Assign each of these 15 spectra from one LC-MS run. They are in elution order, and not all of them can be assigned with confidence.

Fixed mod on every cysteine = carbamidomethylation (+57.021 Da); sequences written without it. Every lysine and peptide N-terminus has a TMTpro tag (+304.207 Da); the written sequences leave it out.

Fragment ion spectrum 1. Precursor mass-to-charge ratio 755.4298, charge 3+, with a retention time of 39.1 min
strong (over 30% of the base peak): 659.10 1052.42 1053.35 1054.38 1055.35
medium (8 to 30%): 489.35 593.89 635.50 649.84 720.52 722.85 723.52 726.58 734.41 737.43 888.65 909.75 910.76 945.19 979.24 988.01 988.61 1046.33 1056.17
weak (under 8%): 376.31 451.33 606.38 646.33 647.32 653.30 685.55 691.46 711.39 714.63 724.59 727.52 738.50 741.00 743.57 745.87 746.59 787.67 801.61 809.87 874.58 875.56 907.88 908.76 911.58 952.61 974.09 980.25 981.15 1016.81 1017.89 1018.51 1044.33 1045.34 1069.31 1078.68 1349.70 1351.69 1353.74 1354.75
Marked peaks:
  646.33 y7
  1078.68 y8 +K
  888.65 y14++
  945.19 y15++ +I
  376.31 b1 +A
  489.35 b2 +I
  685.55 b4 +PV
  593.89 b8++
  952.61 b12++
  635.50 b12+++
  988.01 b13++ +A
  659.10 b13+++
  720.52 b15+++ +PS
  979.24 b13-H2O++
  647.32 y7 M+1
Rank 1: AIPVSREEKPTSAPSS
Assignment confidence: 0.99
Error: +0.3 ppm
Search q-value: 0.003
Order taken from the database: P3-V4, S5-E8, P10-S12, P14-S15

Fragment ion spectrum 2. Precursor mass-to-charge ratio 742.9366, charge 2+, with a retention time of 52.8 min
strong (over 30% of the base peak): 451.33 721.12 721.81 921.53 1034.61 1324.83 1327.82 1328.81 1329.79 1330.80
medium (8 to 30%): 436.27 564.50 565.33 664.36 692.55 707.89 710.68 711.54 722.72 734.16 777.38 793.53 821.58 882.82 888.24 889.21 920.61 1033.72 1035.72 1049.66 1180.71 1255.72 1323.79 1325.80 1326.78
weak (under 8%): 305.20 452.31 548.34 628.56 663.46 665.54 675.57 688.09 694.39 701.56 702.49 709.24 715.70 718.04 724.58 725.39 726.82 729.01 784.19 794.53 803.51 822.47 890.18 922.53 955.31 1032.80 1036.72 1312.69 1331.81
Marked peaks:
  451.33 y1 +K
  564.50 y2 +L
  692.55 y3 +Q
  821.58 y4 +E
  920.61 y5 +V
  1049.66 y6 +E
  436.27 b1 +M
  565.33 b2 +E
  664.36 b3 +V
  793.53 b4 +E
  921.53 b5 +Q
  1034.61 b6 +L
  675.57 y3-NH3
  803.51 y4-H2O
  548.34 b2-NH3
  734.16 prec-H2O++
  452.31 y1 M+1
  665.54 b3 M+1
  794.53 b4 M+1
  822.47 y4 M+1
  922.53 b5 M+1
  1035.72 b6 M+1
Rank 1: MEVEQLK
Assignment confidence: 0.99
Error: +1.4 ppm
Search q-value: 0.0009
Order taken from the database: none

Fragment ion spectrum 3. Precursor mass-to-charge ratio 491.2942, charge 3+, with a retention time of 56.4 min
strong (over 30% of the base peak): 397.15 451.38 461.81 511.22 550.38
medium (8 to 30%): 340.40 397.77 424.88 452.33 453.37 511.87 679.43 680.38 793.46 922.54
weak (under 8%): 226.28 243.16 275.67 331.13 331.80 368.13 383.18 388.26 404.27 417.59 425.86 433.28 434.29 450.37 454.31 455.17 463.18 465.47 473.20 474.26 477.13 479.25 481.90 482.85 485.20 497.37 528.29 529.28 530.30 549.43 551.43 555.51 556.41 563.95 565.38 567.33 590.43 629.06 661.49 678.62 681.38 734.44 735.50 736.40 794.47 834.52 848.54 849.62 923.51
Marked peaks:
  451.38 y1 +K
  550.38 y2 +V
  679.43 y3 +E
  340.40 y3++
  567.33 b2 +DM(+15.99)
  680.38 b3 +L
  793.46 b4 +L
  922.54 b5 +E
  461.81 b5++
  511.22 b6++ +V
  433.28 y1-H2O
  661.49 y3-H2O
  397.15 b4++ or y4++
  452.33 y1 M+1
  551.43 y2 M+1
  681.38 b3 M+1
  794.47 b4 M+1
  923.51 b5 M+1
Rank 1: DM(+15.99)LLEVK
Assignment confidence: 0.40
Also possible: M(+15.99)ILDEVK (0.40)
Different peptides fit this precursor.

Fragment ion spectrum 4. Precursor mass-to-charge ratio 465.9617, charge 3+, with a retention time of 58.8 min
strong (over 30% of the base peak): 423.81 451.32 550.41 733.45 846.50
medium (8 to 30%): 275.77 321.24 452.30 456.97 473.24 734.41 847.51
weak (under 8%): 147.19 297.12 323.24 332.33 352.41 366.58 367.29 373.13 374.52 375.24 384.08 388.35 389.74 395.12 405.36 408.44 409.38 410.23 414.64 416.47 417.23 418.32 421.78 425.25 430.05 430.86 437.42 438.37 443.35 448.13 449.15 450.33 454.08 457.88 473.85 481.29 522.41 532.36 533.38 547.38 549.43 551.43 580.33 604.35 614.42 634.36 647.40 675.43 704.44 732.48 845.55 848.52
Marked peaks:
  451.32 y1 +K
  550.41 y2 +V
  275.77 y2++
  332.33 y3++ +L
  733.45 b4
  367.29 b4++
  846.50 b5 +L
  423.81 b5++
  473.24 b6++ +V
  845.55 y5-H2O
  452.30 y1 M+1
  551.43 y2 M+1
  734.41 b4 M+1
  847.51 b5 M+1
Rank 1: LDAELVK
Assignment confidence: 0.70
Also possible: EGLEIVK (0.10); GLEELVK (0.05)
Different peptides fit this precursor.

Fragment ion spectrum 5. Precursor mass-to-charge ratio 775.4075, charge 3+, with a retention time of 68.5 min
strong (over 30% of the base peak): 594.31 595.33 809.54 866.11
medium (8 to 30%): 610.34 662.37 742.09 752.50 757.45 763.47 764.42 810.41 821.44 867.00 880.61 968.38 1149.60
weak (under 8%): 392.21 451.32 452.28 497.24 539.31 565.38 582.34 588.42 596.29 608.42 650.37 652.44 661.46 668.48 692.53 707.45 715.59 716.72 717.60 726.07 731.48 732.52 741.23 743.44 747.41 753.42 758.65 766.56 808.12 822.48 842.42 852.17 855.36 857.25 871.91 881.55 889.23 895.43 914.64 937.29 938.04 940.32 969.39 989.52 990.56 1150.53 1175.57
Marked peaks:
  497.24 y4
  594.31 y5 +P
  707.45 y6 +L
  764.42 y7 +G
  821.44 y8 +G
  1175.57 y12
  588.42 y12++
  668.48 y13++ +C
  650.37 b3 +LTM
  763.47 b4 +L
  989.52 b6 +PE
  1149.60 b7 +C
  752.50 b11++
  809.54 b13++ +GG
  866.11 b14++ +L
  747.41 y7-NH3
  595.33 y5 M+1
  822.48 y8 M+1
  990.56 b6 M+1
  1150.53 b7 M+1
Rank 1: LTMLPECPEGAGGLPPPQR
Assignment confidence: 0.99
Error: +0.8 ppm
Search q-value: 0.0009
Order taken from the database: L1-M3, P5-E6, P8-A11, P16-R19

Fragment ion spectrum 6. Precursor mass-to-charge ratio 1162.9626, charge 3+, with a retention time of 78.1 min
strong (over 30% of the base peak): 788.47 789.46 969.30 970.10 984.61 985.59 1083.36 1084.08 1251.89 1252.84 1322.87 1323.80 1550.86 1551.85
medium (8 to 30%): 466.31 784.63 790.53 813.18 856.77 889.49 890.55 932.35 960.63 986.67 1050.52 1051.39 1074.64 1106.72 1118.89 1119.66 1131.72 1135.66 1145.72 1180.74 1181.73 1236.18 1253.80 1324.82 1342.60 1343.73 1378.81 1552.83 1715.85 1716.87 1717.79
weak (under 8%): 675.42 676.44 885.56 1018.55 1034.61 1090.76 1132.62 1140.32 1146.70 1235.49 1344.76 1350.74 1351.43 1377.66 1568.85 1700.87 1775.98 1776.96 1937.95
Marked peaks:
  466.31 y4
  788.47 y7 +PPQ
  889.49 y8 +T
  1018.55 y9 +E
  1131.72 y10 +L
  1342.60 y12 +PN
  784.63 y14++ +PQ
  813.18 y15++ +G
  856.77 y16++ +S
  969.30 y18++ +PQ
  1034.61 y19++ +M
  1083.36 y20++ +P
  1118.89 y21++ +A
  675.42 b3 +LQE
  885.56 b5 +PL
  984.61 b6 +V
  1180.74 b8 +PV
  1251.89 b9 +A
  1322.87 b10 +A
  1550.86 b12 +PM
  1775.98 b14 +PQ
  932.35 b15++ +S
  1235.49 b21++
  789.46 y7 M+1
  985.59 b6 M+1
  1132.62 y10 M+1
  1181.73 b8 M+1
  1323.80 b10 M+1
  1343.73 y12 M+1
  1551.85 b12 M+1
  1776.96 b14 M+1
Rank 1: LQEPLVPVAAPMPQSGPQPNLETPPQPPPR
Assignment confidence: 0.99
Error: -0.2 ppm
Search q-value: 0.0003
Order taken from the database: L1-E3, P4-L5, P7-V8, P13-Q14, P17-Q18, P19-N20, P24-Q26, P27-R30

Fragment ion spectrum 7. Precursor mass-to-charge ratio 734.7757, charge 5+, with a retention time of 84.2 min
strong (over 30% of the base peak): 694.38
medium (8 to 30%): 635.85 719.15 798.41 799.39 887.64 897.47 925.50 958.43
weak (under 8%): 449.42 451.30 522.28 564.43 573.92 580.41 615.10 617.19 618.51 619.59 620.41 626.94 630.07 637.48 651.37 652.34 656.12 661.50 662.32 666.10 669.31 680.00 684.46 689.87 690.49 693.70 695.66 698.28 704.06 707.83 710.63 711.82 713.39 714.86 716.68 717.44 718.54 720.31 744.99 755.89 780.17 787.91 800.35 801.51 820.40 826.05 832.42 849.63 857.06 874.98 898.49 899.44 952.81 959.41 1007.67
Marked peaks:
  522.28 y4
  651.37 y5 +E
  798.41 y6 +F
  897.47 y7 +V
  887.64 b18+++
  925.50 b19+++ +L
  958.43 b20+++ +V
  652.34 y5 M+1
  799.39 y6 M+1
  898.49 y7 M+1
Rank 1: LMHPQPEDPAKESYQDANLVFEEFAR
Assignment confidence: 0.98
Error: -0.2 ppm
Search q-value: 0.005
Order taken from the database: L1-N18, E23-R26

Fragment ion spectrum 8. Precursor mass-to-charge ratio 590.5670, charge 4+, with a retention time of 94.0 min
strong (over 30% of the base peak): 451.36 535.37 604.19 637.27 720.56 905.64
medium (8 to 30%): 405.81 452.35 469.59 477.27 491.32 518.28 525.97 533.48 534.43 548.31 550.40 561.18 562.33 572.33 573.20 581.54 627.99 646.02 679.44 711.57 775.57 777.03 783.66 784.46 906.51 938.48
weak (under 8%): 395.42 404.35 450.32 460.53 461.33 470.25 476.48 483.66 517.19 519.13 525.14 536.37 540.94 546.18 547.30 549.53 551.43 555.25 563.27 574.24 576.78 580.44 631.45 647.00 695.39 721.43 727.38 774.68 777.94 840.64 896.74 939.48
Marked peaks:
  451.36 y1 +K
  550.40 y2 +V
  679.44 y3 +E
  646.02 y8++
  775.57 y10++ +QM
  548.31 b2 +QD
  695.39 b3 +F
  938.48 b5 +DQ
  535.37 b6++ +M
  720.56 b9++ +LQE
  777.03 b10++ +I
  905.64 b12++ +QE
  711.57 y9++ or b9-H2O++
  452.35 y1 M+1
  551.43 y2 M+1
  939.48 b5 M+1
Rank 1: QDFDQMLQEIQEVK
Assignment confidence: 0.99
Error: +0.1 ppm
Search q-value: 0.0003
Order taken from the database: Q1-D2, L7-E9

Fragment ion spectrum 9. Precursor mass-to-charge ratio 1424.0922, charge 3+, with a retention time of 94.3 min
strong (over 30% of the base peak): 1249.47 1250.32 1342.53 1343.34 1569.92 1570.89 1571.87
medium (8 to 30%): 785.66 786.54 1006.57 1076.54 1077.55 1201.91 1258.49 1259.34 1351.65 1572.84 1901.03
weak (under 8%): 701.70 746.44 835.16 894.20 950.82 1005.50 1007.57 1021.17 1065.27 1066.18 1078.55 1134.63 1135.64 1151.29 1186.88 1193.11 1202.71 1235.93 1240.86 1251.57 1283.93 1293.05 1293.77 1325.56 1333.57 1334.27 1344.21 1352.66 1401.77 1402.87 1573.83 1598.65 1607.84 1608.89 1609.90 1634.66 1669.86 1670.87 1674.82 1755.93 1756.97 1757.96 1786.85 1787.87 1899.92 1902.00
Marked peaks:
  1006.57 y6
  1134.63 y7 +Q
  1401.77 y10 +PAV
  1569.92 y12 +PA
  785.66 y12++
  835.16 y13++ +V
  1755.93 y14 +S
  746.44 b5
  1005.50 b8 +SAT
  1076.54 b9 +A
  1786.85 b16
  1899.92 b17 +I
  1065.27 b20++ +SAA
  1151.29 b22++ +GD
  1201.91 b23++ +T
  1258.49 b24++ +L
  1351.65 b26++ +SV
  1249.47 b24-H2O++
  1342.53 b26-H2O++
  1007.57 y6 M+1
  1077.55 b9 M+1
  1135.64 y7 M+1
  1756.97 y14 M+1
  1787.87 b16 M+1
Rank 1: GDTPASATAPTEAAQIISAAGDTLSVPAPAVQPEESLK
Assignment confidence: 0.90
Error: +0.8 ppm
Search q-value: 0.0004
Order taken from the database: G1-A5, S6-T8, P10-I16, S18-A20, G21-D22, P27-A28, P29-V31, P33-K38

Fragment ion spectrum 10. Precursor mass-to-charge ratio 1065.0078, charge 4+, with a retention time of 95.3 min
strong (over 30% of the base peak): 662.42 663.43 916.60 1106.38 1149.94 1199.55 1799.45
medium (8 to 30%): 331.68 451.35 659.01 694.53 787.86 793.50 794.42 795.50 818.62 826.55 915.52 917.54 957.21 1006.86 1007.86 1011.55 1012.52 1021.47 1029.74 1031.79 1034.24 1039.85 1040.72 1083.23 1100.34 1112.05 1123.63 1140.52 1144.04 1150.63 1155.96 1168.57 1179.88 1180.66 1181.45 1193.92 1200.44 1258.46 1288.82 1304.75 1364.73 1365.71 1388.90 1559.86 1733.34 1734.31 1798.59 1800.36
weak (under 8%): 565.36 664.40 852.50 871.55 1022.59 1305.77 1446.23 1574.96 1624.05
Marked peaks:
  451.35 y1 +K
  565.36 y2 +N
  662.42 y3 +P
  331.68 y3++
  793.50 y4 +M
  1011.55 y6 +SM
  1140.52 y7 +E
  1100.34 y17++
  659.01 b10++
  694.53 b11++ +A
  795.50 b13++ +SD
  852.50 b14++ +N
  916.60 b15++ +Q
  1029.74 b17++ +PE
  1179.88 b20++ +GMI
  1624.05 b28++
  1798.59 b31++ +SMM
  1168.57 b9-NH3
  1123.63 b19++ or y7-NH3
  663.43 y3 M+1
Rank 1: ALHGEATNSMASDNQPEGMISESLDNLESMMPNK
Assignment confidence: 0.90
Error: +0.7 ppm
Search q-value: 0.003
Order taken from the database: A1-M10, S12-D13, P16-E17, G18-I20, S21-L27, S29-M30

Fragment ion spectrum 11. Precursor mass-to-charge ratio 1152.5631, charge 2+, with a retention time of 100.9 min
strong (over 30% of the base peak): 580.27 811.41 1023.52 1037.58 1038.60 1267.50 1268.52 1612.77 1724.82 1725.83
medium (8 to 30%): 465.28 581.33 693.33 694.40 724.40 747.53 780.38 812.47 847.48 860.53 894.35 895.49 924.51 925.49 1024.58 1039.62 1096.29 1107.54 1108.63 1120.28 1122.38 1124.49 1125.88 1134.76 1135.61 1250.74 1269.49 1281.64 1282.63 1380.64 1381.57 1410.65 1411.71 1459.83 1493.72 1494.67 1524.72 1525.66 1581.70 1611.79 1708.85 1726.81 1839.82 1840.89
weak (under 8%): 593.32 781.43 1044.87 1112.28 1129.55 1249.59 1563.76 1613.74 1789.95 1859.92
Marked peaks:
  593.32 y5
  724.40 y6 +M
  811.41 y7 +S
  924.51 y8 +L
  1037.58 y9 +I
  1281.64 y11 +ED
  1410.65 y12 +E
  1524.72 y13 +N
  1611.79 y14 +S
  1724.82 y15 +L
  1839.82 y16 +D
  465.28 b1 +C
  580.27 b2 +D
  693.33 b3 +L
  780.38 b4 +S
  894.35 b5 +N
  1023.52 b6 +E
  1267.50 b8 +ED
  1380.64 b9 +I
  1493.72 b10 +L
  1249.59 b8-H2O
  1563.76 b11-NH3
  1840.89 b13-H2O
  1124.49 a7
  581.33 b2 M+1
  694.40 b3 M+1
  781.43 b4 M+1
  812.47 y7 M+1
  895.49 b5 M+1
  925.49 y8 M+1
  1024.58 b6 M+1
  1038.60 y9 M+1
  1268.52 b8 M+1
  1381.57 b9 M+1
  1494.67 b10 M+1
  1525.66 y13 M+1
Rank 1: CDLSNEEDILSMFSAIR
Assignment confidence: 0.99
Error: +0.8 ppm
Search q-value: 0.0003
Order taken from the database: E7-D8, F13-R17

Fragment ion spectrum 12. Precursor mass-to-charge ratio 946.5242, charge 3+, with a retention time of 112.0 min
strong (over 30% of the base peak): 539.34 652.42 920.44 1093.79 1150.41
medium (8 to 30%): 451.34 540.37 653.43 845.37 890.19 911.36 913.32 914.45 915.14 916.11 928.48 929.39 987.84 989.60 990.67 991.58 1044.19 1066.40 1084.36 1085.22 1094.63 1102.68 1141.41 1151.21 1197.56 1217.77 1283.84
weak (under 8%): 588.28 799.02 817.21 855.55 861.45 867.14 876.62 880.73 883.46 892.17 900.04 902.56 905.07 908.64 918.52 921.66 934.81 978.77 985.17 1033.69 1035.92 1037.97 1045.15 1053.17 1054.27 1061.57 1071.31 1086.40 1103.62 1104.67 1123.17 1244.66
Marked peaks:
  539.34 y5
  652.42 y6 +L
  1094.63 y10
  876.62 b5
  989.60 b6 +I
  1102.68 b7 +L
  1217.77 b8 +D
  987.84 b15++
  1044.19 b16++ +L
  1093.79 b17++ +V
  1150.41 b18++ +L
  1283.84 b21++ +PGL
  916.11 y17-H2O++
  1141.41 b18-H2O++
  540.37 y5 M+1
  653.43 y6 M+1
  990.67 b6 M+1
  1103.62 b7 M+1
Rank 1: SLEELILDNNQLGDDLVLPGLPR
Assignment confidence: 0.90
Error: +0.0 ppm
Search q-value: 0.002
Order taken from the database: S1-L5, N9-G13, P19-L21, P22-R23

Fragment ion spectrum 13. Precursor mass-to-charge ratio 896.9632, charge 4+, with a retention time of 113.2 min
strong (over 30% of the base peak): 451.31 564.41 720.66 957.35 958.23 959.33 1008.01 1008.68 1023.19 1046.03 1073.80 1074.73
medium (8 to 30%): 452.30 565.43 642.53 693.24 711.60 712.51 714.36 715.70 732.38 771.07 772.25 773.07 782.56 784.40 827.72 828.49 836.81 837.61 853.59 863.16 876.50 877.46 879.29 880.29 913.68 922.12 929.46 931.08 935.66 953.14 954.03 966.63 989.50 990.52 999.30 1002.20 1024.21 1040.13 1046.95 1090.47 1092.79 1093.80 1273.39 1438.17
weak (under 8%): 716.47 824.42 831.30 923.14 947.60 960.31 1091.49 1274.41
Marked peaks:
  451.31 y1 +K
  564.41 y2 +L
  711.60 y3 +F
  782.56 y4 +A
  720.66 y10++
  771.07 y11++ +T
  827.72 y12++ +L
  863.16 y13++ +A
  957.35 y15++ +TS
  931.08 b13++
  966.63 b14++ +A
  1023.19 b15++ +L
  1073.80 b16++ +T
  1438.17 b23++
  876.50 b5-H2O
  922.12 b13-H2O++
  1273.39 b20++ or y20-NH3++
  565.43 y2 M+1
  712.51 y3 M+1
Rank 1: FAQENELM(+15.99)FLETSALTGENVEEAFLK
Assignment confidence: 0.90
Error: -0.5 ppm
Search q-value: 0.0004
Order taken from the database: F1-E11, T12-S13, G17-E22

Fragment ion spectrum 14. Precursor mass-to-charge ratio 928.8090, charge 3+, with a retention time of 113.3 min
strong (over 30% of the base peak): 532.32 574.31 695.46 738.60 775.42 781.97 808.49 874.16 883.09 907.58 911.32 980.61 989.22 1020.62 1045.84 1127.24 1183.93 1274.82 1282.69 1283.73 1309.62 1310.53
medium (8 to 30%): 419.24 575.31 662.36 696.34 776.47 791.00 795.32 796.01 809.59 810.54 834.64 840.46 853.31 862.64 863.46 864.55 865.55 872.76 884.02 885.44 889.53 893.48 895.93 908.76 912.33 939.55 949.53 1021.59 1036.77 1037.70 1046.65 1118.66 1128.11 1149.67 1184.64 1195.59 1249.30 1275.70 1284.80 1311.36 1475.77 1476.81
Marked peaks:
  419.24 y3 +MLR
  532.32 y4 +L
  695.46 y5 +Y
  808.49 y6 +L
  907.58 y7 +V
  1020.62 y8 +I
  1149.67 y9 +E
  1475.77 y12 +PDN
  738.60 y12++
  795.32 y13++ +N
  853.31 y14++ +D
  1118.66 y19++
  662.36 b3 +DEI
  775.42 b4 +I
  949.53 b6 +SS
  1195.59 b8 +MD
  1309.62 b9 +N
  883.09 b13++
  939.55 b14++ +I
  989.22 b15++ +V
  1045.84 b16++ +L
  1127.24 b17++ +Y
  1183.93 b18++ +L
  1249.30 b19++ +M
  889.53 y7-H2O
  874.16 b13-H2O++
  696.34 y5 M+1
  776.47 b4 M+1
  809.59 y6 M+1
  908.76 y7 M+1
  1021.59 y8 M+1
  1476.81 y12 M+1
Rank 1: DEIISSMDNPDNEIVLYLMLR
Assignment confidence: 0.99
Error: +0.2 ppm
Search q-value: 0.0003
Order taken from the database: D1-E2, P10-N12, L20-R21

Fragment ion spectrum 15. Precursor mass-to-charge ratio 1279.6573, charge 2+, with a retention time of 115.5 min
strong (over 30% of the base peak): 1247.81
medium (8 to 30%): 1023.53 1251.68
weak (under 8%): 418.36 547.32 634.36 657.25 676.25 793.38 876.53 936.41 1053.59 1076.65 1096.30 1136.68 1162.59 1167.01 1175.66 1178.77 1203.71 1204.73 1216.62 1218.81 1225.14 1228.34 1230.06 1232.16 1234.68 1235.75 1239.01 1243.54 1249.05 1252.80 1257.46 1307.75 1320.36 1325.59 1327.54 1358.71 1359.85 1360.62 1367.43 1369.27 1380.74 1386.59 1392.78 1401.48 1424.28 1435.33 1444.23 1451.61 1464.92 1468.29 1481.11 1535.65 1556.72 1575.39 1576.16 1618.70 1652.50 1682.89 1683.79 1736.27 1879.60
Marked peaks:
  676.25 y5
  1178.77 y9
  1307.75 y10 +E
  1535.65 y12 +LD
  1682.89 y13 +F
  418.36 b1 +I
  634.36 b3 +ES
  876.53 b5 +LE
  1023.53 b6 +F
  1136.68 b7 +L
  1251.68 b8 +D
  1380.74 b9 +E
  1252.80 b8 M+1
  1683.79 y13 M+1
Rank 1: IESLEFLDEM(+15.99)ELLEQLMR
Assignment confidence: 0.80
Also possible: IESLEFLDEMELLEQLM(+15.99)R (0.10)
These differ only in where the modification sits.

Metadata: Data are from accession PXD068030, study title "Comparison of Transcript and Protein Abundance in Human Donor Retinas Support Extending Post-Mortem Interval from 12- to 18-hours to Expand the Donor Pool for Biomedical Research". The sample comes from Homo sapiens. Experimental condition: material: retina (macular punch inferior to fovea); mixed in multiplex: post-mortem interval 12 h and 18 h, 7 donors; fraction: high pH fraction 26% acetonitrile. The protein sample was treated with trypsin for digestion. Recorded with CID fragmentation (instrument: Orbitrap Eclipse). Fragment masses are of low resolution, good to about 0.5 m/z.